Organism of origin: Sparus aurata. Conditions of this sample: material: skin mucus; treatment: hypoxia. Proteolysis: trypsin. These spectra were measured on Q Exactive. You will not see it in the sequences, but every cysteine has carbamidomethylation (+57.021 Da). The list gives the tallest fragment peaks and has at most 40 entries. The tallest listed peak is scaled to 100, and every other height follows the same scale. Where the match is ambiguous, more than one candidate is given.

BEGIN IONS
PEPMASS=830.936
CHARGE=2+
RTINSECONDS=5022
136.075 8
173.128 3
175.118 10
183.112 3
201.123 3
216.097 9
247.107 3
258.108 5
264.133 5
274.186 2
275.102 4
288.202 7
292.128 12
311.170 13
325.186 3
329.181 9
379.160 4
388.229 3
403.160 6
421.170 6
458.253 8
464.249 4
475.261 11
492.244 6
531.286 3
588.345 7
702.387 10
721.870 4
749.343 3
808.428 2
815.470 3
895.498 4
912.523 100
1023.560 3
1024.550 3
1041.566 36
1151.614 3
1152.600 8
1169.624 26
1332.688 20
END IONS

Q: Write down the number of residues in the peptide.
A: Residue count: 14.

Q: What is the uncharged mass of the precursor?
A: 1659.857 Da, from (m/z − 1.00728) × 2.

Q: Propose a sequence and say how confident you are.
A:
#1 LSQYQEPLNLSNVR | 99%

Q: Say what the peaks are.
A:
mz,ion
136.075,immonium Y
173.128,a(2)
175.118,y(1)
183.112,b(2)-H2O
201.123,b(2)
216.097,SQ internal
258.108,QE internal
264.133,QY-CO internal
274.186,y(2)
292.128,QY internal
311.170,b(3)-H2O
325.186,PLN internal
329.181,b(3)
379.160,SQY internal
388.229,y(3)
403.160,YQE-H2O internal
421.170,YQE internal
464.249,a(4)
475.261,y(4)
492.244,b(4)
588.345,y(5)
702.387,y(6)
721.870,y(12)-H2O++
749.343,b(6)
815.470,y(7)
895.498,y(8)-NH3
912.523,y(8)
1023.560,y(9)-H2O
1041.566,y(9)
1151.614,y(10)-H2O
1152.600,y(10)-NH3
1169.624,y(10)
1332.688,y(11)

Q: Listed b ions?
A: b2, b3, b4 and b6.

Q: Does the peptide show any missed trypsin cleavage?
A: Missed sites: 0.